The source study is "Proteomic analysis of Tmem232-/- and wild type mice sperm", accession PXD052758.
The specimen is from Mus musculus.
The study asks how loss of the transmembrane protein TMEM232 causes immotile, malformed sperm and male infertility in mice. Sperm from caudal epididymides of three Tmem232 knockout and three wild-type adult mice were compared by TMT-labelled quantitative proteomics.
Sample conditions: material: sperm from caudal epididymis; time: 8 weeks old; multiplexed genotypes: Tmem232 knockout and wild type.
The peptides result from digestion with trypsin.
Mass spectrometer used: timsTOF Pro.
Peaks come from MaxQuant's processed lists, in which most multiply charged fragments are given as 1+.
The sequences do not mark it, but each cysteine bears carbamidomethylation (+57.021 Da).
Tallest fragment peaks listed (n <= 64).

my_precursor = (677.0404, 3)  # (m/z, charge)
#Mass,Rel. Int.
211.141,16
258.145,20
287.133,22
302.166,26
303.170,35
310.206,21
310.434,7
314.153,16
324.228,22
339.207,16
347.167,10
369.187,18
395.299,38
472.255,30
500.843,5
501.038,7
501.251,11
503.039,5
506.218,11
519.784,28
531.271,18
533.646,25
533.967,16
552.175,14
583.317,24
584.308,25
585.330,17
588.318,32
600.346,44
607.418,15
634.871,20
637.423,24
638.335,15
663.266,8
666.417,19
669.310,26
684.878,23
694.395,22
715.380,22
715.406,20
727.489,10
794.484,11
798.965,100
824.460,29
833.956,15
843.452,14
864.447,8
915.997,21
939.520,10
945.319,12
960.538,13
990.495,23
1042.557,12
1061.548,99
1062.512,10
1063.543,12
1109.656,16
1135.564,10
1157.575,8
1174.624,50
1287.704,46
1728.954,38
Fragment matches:
m/z 472.26: y(4)+
m/z 600.35: y(5)+
m/z 715.38: y(6)+
m/z 990.50: y(8)+
m/z 1061.55: y(9)+
m/z 531.27: y(9)++
m/z 1174.62: y(10)+
m/z 1287.70: y(11)+
m/z 798.97: y(14)++
m/z 302.17: b(3)+
m/z 583.32: y(5)-NH3+
m/z 1157.58: y(10)-NH3+
m/z 684.88: y(12)-H2O++
m/z 607.42: internal PLVLLA
Interpretation: SITMPLVLLAFQDKPEAR
P(correct): 99%
Other candidates: nothing close
PTMs: none
Monoisotopic mass: 2028.1078 Da
Share of listed intensity explained: 39%
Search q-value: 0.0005
Protein match: Serine (or cysteine) peptidase inhibitor, clade A (alpha-1 antiproteinase, antitrypsin), member 16 (Serpina16, D3Z660)
Position in protein: 73-90
Species: Mus musculus
Specificity: one end was not made by the enzyme
Stretches of unproven order: S1-T3, P5-V7, F11-Q12, P15-R18